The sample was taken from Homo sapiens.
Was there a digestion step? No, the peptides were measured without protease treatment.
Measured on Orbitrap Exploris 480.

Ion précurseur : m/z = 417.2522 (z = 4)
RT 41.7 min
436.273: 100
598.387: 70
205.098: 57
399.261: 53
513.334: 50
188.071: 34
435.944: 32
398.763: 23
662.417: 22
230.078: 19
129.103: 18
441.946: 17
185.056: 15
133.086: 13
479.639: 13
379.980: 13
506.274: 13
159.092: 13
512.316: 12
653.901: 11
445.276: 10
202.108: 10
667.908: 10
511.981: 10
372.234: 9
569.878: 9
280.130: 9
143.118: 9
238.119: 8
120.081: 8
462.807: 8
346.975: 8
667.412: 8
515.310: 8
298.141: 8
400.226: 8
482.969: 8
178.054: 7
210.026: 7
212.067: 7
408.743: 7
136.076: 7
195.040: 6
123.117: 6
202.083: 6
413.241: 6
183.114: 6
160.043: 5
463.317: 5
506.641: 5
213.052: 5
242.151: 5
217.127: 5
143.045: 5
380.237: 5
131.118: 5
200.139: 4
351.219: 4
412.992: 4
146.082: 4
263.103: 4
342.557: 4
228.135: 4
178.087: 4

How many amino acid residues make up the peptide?
15 residues long.

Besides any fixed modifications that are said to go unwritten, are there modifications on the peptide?
No reportable modification.

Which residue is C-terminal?
A, alanine.

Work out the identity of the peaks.
398.76 y7^2 | 462.81 y8^2 | 513.33 y9^2 | 342.56 y9^3 | 569.88 y10^2 | 598.39 y11^2 | 399.26 y11^3 | 662.42 y12^2 | 441.95 y12^3 | 479.64 y13^3 | 230.08 b2 | 653.90 y12-17^2 | 212.07 b2-18 | 213.05 b2-17 | 202.08 a2 | 412.99 prec-17^4 | 413.24 prec-17^4 iso1

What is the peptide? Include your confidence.
DNIQGITKPAIRRLA
How sure: 99%

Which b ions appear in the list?
b2.

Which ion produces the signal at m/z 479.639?
Ion y13^3 is the peak at m/z 479.639: the last 13 residues (IQGITKPAIRRLA), charge 3+.

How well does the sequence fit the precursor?
With a calculated m/z of 417.2494, the error comes to +6.7 ppm.